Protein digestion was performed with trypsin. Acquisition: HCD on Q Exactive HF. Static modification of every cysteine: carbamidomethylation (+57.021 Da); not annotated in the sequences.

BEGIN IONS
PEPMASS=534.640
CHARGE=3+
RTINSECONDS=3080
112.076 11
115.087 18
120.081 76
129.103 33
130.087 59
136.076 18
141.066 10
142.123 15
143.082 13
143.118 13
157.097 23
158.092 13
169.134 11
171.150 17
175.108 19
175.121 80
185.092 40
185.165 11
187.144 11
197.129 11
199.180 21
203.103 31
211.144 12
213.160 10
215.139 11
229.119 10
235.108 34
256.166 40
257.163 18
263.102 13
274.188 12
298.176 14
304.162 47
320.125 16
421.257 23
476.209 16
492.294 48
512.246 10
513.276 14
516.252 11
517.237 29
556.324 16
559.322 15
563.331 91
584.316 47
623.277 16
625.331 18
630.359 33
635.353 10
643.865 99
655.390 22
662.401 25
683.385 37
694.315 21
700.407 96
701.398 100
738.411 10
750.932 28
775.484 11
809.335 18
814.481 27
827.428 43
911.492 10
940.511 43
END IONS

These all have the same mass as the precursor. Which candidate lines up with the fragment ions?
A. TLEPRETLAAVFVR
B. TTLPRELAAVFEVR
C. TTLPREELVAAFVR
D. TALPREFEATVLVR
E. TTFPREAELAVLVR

Choice C, TTLPREELVAAFVR.

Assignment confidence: confident, 99%
Peak labels: 175.121 -> y_1 +R, 274.188 -> y_2 +V, 421.257 -> y_3 +F, 492.294 -> y_4 +A, 563.331 -> y_5 +A, 662.401 -> y_6 +V, 775.484 -> y_7 +L, 643.865 -> y_11^2, 700.407 -> y_12^2 +L, 750.932 -> y_13^2 +T, 203.103 -> b_2 +TT, 827.428 -> b_7, 940.511 -> b_8 +L, 158.092 -> y_1-17, 257.163 -> y_2-17, 635.353 -> y_11-17^2, 185.092 -> b_2-18, 298.176 -> b_3-18, 175.108 -> a_2, 185.165 -> LV-28 internal, 187.144 -> TL-28 internal, 197.129 -> TL-18 internal, 211.144 -> LP internal, 213.160 -> LV internal, 215.139 -> TL internal, 512.246 -> PREE internal, 625.331 -> PREEL internal, 120.081 -> immonium F
Likely also present: AALIAALEAAR, 2+, precursor 535.32. Ions: 143.082 -> b_2, 256.166 -> b_3, 559.322 -> y_5, 630.359 -> y_6, 701.398 -> y_7, 814.481 -> y_8